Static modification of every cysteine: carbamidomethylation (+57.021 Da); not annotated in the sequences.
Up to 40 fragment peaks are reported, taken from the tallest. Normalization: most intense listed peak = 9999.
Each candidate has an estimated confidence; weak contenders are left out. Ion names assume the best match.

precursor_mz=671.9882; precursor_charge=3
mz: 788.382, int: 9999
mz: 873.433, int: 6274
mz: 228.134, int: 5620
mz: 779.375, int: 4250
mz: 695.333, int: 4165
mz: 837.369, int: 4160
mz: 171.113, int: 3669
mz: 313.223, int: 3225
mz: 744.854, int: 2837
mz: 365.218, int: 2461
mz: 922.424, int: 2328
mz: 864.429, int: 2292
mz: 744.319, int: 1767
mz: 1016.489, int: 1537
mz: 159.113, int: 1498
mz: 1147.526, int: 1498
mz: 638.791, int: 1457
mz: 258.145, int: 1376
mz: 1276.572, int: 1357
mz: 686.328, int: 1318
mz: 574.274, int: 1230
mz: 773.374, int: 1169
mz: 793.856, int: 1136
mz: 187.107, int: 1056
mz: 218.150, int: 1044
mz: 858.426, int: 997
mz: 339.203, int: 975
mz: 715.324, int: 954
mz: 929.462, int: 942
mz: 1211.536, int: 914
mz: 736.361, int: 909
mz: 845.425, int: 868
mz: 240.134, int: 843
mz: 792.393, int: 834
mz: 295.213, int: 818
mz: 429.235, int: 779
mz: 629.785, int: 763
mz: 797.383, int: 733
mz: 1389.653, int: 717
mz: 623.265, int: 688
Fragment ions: int SV-28 at 159.113, b2 at 171.113, int SV at 187.107, y2 at 218.150, b3 at 228.134, int GIS-18 at 240.134, int GIS at 258.145, y3 at 365.218, int SVLE at 429.235, y10-98^2 at 574.274, y11-98^2 at 638.791, y12-98^2 at 695.333, y12^2 at 744.319, y14-98^2 at 788.382, y7-98 at 792.393, y13^2 at 793.856, y14^2 at 837.369, y16-98^2 at 873.433, y16^2 at 922.424, y8-98 at 929.462, y9-98 at 1016.489, y10-98 at 1147.526, y11-98 at 1276.572, y12-98 at 1389.653
Candidate: GLGISVLEMSHRSS(ph)DFAK
ID confidence: 50%
Lower-ranked matches: GLGISVLEMSHRS(ph)SDFAK (confidence 45%)
The peaks do not settle the modification site.
Precursor neutral mass: 2012.943 Da

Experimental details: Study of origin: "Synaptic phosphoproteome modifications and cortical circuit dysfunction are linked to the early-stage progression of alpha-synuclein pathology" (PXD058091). Sample: Mus musculus. Sample details: strain: C57; material: sensorimotor cortex homogenate; treatment: alpha-synuclein preformed fibrils; time: 3 months post-injection; extract: phosphopeptide enrichment (PolyMAC). Digest: trypsin. The instrument was Orbitrap Fusion Lumos, and the fragmentation method was HCD.